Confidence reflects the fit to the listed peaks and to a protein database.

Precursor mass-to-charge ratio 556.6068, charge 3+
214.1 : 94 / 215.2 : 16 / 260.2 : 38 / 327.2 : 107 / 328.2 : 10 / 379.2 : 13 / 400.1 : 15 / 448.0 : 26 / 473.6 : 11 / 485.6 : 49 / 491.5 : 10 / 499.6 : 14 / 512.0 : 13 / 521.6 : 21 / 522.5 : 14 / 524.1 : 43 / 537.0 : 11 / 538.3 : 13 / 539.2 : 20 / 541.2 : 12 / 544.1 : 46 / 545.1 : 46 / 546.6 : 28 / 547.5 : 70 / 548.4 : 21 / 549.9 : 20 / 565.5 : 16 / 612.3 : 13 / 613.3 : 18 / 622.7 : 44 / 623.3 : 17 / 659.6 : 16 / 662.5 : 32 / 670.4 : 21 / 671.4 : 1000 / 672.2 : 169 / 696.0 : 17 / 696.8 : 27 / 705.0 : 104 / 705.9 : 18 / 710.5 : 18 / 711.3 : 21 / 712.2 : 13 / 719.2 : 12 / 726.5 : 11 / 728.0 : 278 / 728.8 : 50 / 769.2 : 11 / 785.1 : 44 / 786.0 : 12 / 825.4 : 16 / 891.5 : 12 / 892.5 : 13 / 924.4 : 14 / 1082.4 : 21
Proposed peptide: VNLPN[Deamidated]GDMVGHTGDIK (prob. 0.95)
Modified residues: deamidation on N5
Theoretical neutral mass: 1666.7985 Da
Error: +0.1 ppm
Bonds covered: 7 of 15
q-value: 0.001
Observed mass: 1666.799 Da
Order not shown by the fragments: N5-D7, M8-G10, H11-D14, I15-K16
Fragment assignments: 214.1 is b_2 | 260.2 is y_2 | 327.2 is b_3 | 448.0 is y_13^3+ | 485.6 is y_14^3+ | 622.7 is y_12^2+ | 662.5 is y_13-18^2+ | 670.4 is y_6 | 671.4 is y_13^2+ | 705.0 is b_14^2+ | 711.3 is b_7 | 728.0 is y_14^2+ | 785.1 is y_15^2+

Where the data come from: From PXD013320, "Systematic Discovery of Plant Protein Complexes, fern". The sample derives from Ceratopteris richardii. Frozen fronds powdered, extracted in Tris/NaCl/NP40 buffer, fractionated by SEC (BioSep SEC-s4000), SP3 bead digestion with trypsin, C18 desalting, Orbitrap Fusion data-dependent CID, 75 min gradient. Cleavage enzyme: trypsin. Instrument for these spectra: Orbitrap Fusion. MS2 resolution: low (0.5 m/z tolerance).